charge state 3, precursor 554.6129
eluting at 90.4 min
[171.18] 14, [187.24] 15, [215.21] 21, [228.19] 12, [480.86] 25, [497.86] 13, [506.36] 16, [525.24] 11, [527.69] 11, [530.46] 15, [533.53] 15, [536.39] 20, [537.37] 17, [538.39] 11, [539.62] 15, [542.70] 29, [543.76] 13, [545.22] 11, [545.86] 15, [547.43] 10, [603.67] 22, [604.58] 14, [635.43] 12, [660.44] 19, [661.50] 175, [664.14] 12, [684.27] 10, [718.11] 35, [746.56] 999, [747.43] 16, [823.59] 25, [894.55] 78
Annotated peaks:
m/z 823.59: y7
m/z 480.86: y8^2 +H
m/z 603.67: y10^2 +FV
m/z 661.50: y11^2 +D
m/z 718.11: y12^2 +L
m/z 746.56: y13^2 +G
Ranked matches:
1. GIGLDFVHDNGYNLK, probability 50%
2. GLGLDFVHDNGYNLK, probability 50%
Mass alone cannot separate the I and L versions.
Neutral mass: 1660.817 Da

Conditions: Species sampled: Staphylococcus aureus subsp. aureus str. Newman. Sample conditions: strain: Newman; material: cells; medium: chemically defined medium without methionine; treatment: methionine addition after methionine deprivation; dose: 10 mM methionine; time: 240 min after methionine addition; method: Orbitrap Elite, label-free. Protease for the digest: trypsin. Fragmentation was carried out by CID. Fragments were measured at unit resolution, so match them within 0.5 m/z.